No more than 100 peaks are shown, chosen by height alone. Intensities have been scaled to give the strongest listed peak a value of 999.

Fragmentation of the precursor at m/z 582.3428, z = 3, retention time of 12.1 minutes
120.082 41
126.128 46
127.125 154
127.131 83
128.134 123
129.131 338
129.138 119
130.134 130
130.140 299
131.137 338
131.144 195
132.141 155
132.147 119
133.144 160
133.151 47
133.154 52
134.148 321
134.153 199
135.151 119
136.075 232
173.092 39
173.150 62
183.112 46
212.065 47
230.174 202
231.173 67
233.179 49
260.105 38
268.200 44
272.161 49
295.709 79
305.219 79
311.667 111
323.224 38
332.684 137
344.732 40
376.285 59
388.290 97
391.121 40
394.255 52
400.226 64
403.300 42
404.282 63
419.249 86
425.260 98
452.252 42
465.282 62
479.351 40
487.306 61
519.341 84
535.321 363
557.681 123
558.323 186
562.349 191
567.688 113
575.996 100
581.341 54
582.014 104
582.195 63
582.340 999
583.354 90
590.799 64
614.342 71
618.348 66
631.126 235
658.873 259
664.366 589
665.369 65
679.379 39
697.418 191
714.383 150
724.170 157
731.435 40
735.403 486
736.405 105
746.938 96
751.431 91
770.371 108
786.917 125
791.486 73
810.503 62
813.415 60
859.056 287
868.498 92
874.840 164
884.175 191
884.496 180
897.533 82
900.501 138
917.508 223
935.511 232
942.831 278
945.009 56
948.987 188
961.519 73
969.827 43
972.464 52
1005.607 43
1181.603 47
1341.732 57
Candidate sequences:
1) [+304.2071]-VMEALSLYT[-18.0106]K[+304.2071]	highly likely, 90%
PTMs: a TMTpro tag on the N-terminus, dehydration on T9 and a TMTpro tag on K10
Formula: C68[13C]14H135N13[15N]4O21S
Theoretical neutral mass: 1744.0090 Da
Mass error: -1.4 ppm
Intensity explained: 52%
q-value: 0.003
Source protein: Signal transducing adapter molecule 1 (STAM, Q92783)
Neutral mass: 1744.007 Da
Residues whose order the peaks leave open: Y8-K10
Matched peaks: 126.128 -> reporter | 127.125 -> reporter | 127.131 -> reporter | 128.134 -> reporter | 129.131 -> reporter | 129.138 -> reporter | 130.134 -> reporter | 130.140 -> reporter | 131.137 -> reporter | 131.144 -> reporter | 132.141 -> reporter | 132.147 -> reporter | 133.144 -> reporter | 133.151 -> reporter | 133.154 -> reporter | 134.148 -> reporter | 134.153 -> reporter | 135.151 -> reporter | 136.075 -> immonium Y | 272.161 -> int ALS | 376.285 -> a1 | 404.282 -> b1 | 535.321 -> b2 | 582.340 -> precursor(3+) | 664.366 -> b3 | 665.369 -> b3 13C | 697.418 -> y3 | 735.403 -> b4 | 736.405 -> b4 13C | 810.503 -> y4 | 897.533 -> y5 | 917.508 -> b6-H2O | 935.511 -> b6 | 1341.732 -> y9

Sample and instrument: This sample is of Homo sapiens origin. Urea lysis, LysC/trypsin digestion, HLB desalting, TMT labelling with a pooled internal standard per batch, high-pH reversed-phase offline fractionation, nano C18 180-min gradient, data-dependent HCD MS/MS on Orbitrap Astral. Recorded for this sample: run type: fraction series; material: spinal cord tissue; extract: high-pH reversed-phase peptide fraction; fraction: 28. The proteins underwent trypsin digestion. The peptide ions were fragmented by HCD; the mass spectrometer was Orbitrap Astral.